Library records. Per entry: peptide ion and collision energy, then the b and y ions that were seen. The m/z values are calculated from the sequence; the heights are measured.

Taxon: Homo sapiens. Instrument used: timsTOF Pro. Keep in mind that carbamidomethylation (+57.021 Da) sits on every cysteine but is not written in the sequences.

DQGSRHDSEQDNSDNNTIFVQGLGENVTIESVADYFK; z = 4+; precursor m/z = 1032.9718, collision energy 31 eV
294.181 52 y2
457.245 54 y3
572.271 18 y4
586.795 88 y10++
636.330 93 y11++
643.309 63 y5
728.788 55 b13++
742.377 42 y6
786.383 55 y14++
829.409 57 y7
958.452 77 y8
1007.410 53 b18++
1058.533 100 y19++
1071.536 50 y9
1080.944 26 b19++
1130.479 13 b20++
1172.583 43 y10
1223.019 49 b22++
1271.652 41 y11
1279.561 68 b23++
1372.593 30 b25++

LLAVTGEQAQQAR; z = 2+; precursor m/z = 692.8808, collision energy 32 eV
227.175 100 b2
246.156 38 y2
298.213 69 b3
374.215 39 y3
397.281 41 b4
498.329 37 b5
502.273 36 y4
573.310 47 y5
701.369 74 y6
812.451 10 b8
830.411 21 y7
883.488 39 b9
887.433 44 y8
988.481 85 y9
1087.549 40 y10
1158.586 42 y11

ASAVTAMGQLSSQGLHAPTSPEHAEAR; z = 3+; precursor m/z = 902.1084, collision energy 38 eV
329.182 80 b4
430.230 72 b5
501.267 24 b6
547.765 90 y10++
632.307 100 b7
689.329 64 b8
770.383 91 b16++
844.411 53 y16++
887.927 97 y17++
896.422 73 y8
930.471 29 b10
944.469 8 y18++
1008.498 70 y19++
1037.009 85 y20++
1094.522 52 y10
1102.529 72 y21++
1104.535 84 b12
1138.048 70 y22++
1188.572 42 y23++
1238.106 53 y24++

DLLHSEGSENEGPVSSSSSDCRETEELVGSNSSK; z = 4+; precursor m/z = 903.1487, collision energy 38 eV
579.273 50 y6
606.262 51 b11++
634.773 34 b12++
678.342 16 y7
683.299 61 b13++
695.336 48 b6
732.834 53 b14++
752.357 47 b7
776.350 57 b15++
791.426 40 y8
798.370 51 y14++
839.389 56 b8
942.916 67 y17++
968.432 40 b9
986.432 77 y18++
1029.948 46 y19++
1073.464 100 y20++
1082.475 46 b10
1171.524 28 y22++
1200.035 46 y23++
1211.517 59 b11
1268.539 45 b12

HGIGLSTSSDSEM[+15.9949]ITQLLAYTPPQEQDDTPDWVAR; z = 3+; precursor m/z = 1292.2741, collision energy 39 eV
246.156 63 y2
743.383 36 y6
827.379 56 y14++
887.420 66 b17++
943.962 57 b18++
979.480 62 b19++
1061.012 100 b20++
1111.536 68 b21++
1653.750 43 y14

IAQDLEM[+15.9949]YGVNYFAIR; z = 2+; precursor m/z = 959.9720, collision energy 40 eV
288.203 93 y2
313.187 29 b3
359.240 57 y3
428.214 37 b4
506.309 100 y4
541.298 45 b5
669.372 50 y5
670.341 63 b6
783.415 70 y6
817.376 44 b7
882.483 57 y7
939.505 25 y8
980.439 28 b8
1037.461 40 b9
1102.568 18 y9
1136.529 7 b10
1249.603 21 y10
1250.572 18 b11
1378.646 24 y11
1491.730 20 y12

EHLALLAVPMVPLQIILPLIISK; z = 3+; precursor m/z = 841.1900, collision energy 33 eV
267.109 21 b2
339.203 50 b6++
347.229 18 y3
374.721 28 b7++
380.193 27 b3
424.255 43 b8++
460.313 29 y4
472.782 36 b9++
538.302 25 b10++
564.314 45 b5
569.384 21 y10++
587.836 19 b11++
636.363 20 b12++
670.450 14 y6
674.452 100 y12++
677.398 24 b6
692.905 24 b13++
723.987 29 y13++
748.435 31 b7
756.934 47 b14++
783.534 28 y7
813.476 35 b15++
838.033 38 y15++
847.504 30 b8
870.018 30 b16++
896.618 42 y8
926.560 28 b17++
1009.702 12 y9
1075.597 34 b10
1088.171 25 b20++
1137.760 34 y10
1174.665 32 b11
1250.845 11 y11
1347.897 15 y12

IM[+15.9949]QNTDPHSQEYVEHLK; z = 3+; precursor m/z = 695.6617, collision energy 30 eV
261.127 34 b2
389.185 22 b3
397.256 33 y3
477.211 21 b8++
503.228 37 b4
520.727 33 b9++
526.298 21 y4
604.276 38 b5
625.367 18 y5
635.315 21 y10++
649.278 28 b11++
683.841 20 y11++
719.303 100 b6
741.355 23 y12++
788.430 33 y6
791.878 19 y13++
848.900 57 y14++
912.929 44 y15++
913.394 7 b15++
917.473 27 y7
969.936 25 b16++
986.447 27 y16++
1045.531 20 y8
1132.563 25 y9
1366.675 10 y11

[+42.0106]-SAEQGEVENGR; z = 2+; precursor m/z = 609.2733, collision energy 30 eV
330.130 15 b3
458.188 10 b4
743.321 12 b7
760.358 100 y7
888.417 17 y8
1017.460 12 y9
1088.497 1 y10

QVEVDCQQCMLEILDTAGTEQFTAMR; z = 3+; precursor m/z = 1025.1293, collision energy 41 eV
625.313 49 y5
720.843 100 y13++
1040.483 19 y9
1111.520 36 y10
1278.491 26 b10
1553.763 15 y14

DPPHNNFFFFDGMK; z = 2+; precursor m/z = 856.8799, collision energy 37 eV
561.242 100 b5
597.270 37 y5
675.284 50 b6
744.339 65 y6
969.421 46 b8
1403.620 25 y11
1435.607 76 b12

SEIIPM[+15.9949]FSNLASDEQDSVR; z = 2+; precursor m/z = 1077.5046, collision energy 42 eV
217.082 40 b2
330.166 96 b3
361.219 61 y3
443.250 88 b4
540.303 54 b5
604.305 100 y5
687.338 11 b6
834.407 65 b7
848.374 27 y7
921.439 41 b8
935.406 12 y8
1006.444 15 y9
1119.528 47 y10
1148.566 47 b10
1219.603 31 b11
1320.603 23 y12
1467.671 28 y13

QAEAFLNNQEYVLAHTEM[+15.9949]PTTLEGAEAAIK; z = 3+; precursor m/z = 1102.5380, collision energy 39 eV
329.146 86 b3
331.234 82 y3
400.183 82 b4
402.271 51 y4
547.251 93 b5
602.351 54 y6
659.372 34 y7
660.335 35 b6
674.345 100 y13++
774.378 69 b7
788.415 48 y8
857.919 66 y16++
888.421 32 b8
893.438 61 y17++
949.980 48 y18++
999.514 24 y19++
1016.480 50 b9
1053.484 51 b18++
1081.046 70 y20++
1102.010 22 b19++
1103.594 20 y11
1145.567 30 y21++
1200.647 16 y12
1209.597 55 y22++
1266.618 47 y23++
1323.639 42 y24++
1324.121 68 b23++
1380.182 39 y25++
1489.234 9 y27++
1523.709 56 b28++
1553.755 26 y28++